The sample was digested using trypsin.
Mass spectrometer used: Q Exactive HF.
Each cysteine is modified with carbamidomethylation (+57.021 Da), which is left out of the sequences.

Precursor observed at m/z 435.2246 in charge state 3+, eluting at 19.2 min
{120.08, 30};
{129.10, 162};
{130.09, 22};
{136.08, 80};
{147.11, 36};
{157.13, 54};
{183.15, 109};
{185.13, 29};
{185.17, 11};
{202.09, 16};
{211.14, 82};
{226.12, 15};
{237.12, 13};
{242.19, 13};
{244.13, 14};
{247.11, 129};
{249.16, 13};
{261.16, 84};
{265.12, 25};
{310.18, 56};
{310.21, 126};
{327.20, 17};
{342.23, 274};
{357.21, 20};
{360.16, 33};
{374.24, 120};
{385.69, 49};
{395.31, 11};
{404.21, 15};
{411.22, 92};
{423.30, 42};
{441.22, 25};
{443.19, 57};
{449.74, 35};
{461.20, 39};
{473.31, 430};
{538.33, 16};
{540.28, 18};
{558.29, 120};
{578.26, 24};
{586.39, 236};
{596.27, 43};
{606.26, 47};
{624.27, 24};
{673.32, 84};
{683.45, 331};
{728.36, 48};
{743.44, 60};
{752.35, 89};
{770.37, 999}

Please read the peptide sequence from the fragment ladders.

The precursor sits at m/z 435.2246 with charge 3+, so the neutral mass is 1302.652 Da.

The y ladder begins at 19.018 (water plus a proton) and is read from the C-terminus:
y1 147.11: +128.09 = K
y2 310.18: +163.07 = Y
y3 411.22: +101.04 = T
y4 558.29: +147.07 = F
y5 673.32: +115.03 = D
y6 770.37: +97.05 = P
Delta mass, final y ion to intact peptide (MH+): 533.29 = unidentified residues

So far the sequence reads <533.29>PDFTYK, with masses in place of the unread parts.

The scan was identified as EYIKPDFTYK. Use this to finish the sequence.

533.29 = EYIK (calculated 533.285)
Peptide mass: 1302.650 Da (calculated).

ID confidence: 0.99
Matched peaks:
147.11 y(1)+
310.18 y(2)+
411.22 y(3)+
558.29 y(4)+
673.32 y(5)+
770.37 y(6)+
385.69 y(6)++
449.74 y(7)++
129.10 y(1)-H2O+
130.09 y(1)-NH3+
540.28 y(4)-H2O+
752.35 y(6)-H2O+
441.22 y(7)-NH3++
728.36 b(6)-H2O+
265.12 a(2)+
242.19 internal IK
360.16 internal PDF
461.20 internal PDFT
120.08 immonium F
136.08 immonium Y